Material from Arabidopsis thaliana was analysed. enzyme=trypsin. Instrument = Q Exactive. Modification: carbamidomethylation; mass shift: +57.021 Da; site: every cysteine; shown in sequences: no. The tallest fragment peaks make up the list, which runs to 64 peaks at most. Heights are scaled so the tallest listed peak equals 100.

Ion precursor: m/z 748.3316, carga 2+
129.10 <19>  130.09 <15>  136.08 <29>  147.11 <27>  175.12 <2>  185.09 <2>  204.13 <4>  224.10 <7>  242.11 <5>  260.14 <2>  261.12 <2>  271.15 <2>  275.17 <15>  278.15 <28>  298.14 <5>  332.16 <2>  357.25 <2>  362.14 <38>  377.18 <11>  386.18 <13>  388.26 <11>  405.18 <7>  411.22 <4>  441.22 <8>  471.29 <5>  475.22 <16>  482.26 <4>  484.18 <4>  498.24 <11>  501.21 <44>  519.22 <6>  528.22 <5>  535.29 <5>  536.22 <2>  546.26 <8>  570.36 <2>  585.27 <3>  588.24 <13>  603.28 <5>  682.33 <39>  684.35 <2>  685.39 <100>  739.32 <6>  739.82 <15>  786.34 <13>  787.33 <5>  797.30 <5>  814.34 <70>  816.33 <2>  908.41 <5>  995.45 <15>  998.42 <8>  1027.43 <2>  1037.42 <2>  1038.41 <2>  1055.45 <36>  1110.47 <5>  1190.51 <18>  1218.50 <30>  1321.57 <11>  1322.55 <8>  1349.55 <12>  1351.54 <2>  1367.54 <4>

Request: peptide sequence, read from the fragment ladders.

Charge 2+ and m/z 748.3316 put the neutral mass of the precursor at 1494.649 Da.

Stepping through the y ions from the C-terminus, beginning from water plus a proton (19.018):
y1 147.11: +128.09 = K
y2 278.15: +131.04 = M
y3 441.22: +163.07 = Y
y4 498.24: +57.02 = G
y5 585.27: +87.03 = S
y6 682.33: +97.06 = P
y8 908.41: +226.08 = maybe E + P; order not shown
y9 995.45: +87.04 = S
y10 1110.47: +115.02 = D
The gap from the last y ion to the whole peptide (MH+) is 385.19, which corresponds to a gap, not read here

Reading from the N-terminal end, the b series starts at a proton (1.007):
b2 271.15: +270.14 = maybe N + R; order not shown
b3 386.18: +115.03 = D
b4 501.21: +115.03 = D
b5 588.24: +87.03 = S
b7 814.34: +226.10 = maybe E + P; order not shown
b9 998.42: +184.08 = maybe P + S; order not shown
b10 1055.45: +57.03 = G
b11 1218.50: +163.05 = Y
b12 1349.55: +131.05 = M
Beyond the last b ion, up to the whole peptide (MH+, less water): 128.10 = K

These steps get as far as [270.14]DDS[226.10]PSGYMK, leaving the gaps open.

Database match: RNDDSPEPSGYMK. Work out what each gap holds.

270.14 = RN (calculated 270.144)
226.10 = PE (calculated 226.095)
Whole peptide: calculated 1494.641 Da, measured 1494.649.

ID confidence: secure
Ion assignments: 129.10 y1-H2O+; 130.09 y1-NH3+; 136.08 Imm-Y; 147.11 y1+; 185.09 SP internal; 224.10 PSG-H2O internal; 242.11 PSG internal; 260.14 y2-H2O+; 261.12 y2-NH3+; 271.15 b2+; 278.15 y2+; 386.18 b3+; 405.18 PSGY internal; 441.22 y3+; 484.18 b4-NH3+; 498.24 y4+; 501.21 b4+; 519.22 b10-H2O++; 528.22 b10++; 536.22 PSGYM internal; 585.27 y5+; 588.24 b5+; 682.33 y6+; 739.32 parent-H2O++; 739.82 parent-NH3++; 786.34 a7+; 797.30 b7-NH3+; 814.34 b7+; 908.41 y8+; 995.45 y9+; 998.42 b9+; 1037.42 b10-H2O+; 1038.41 b10-NH3+; 1055.45 b10+; 1110.47 y10+; 1190.51 a11+; 1218.50 b11+; 1322.55 y12-NH3+; 1349.55 b12+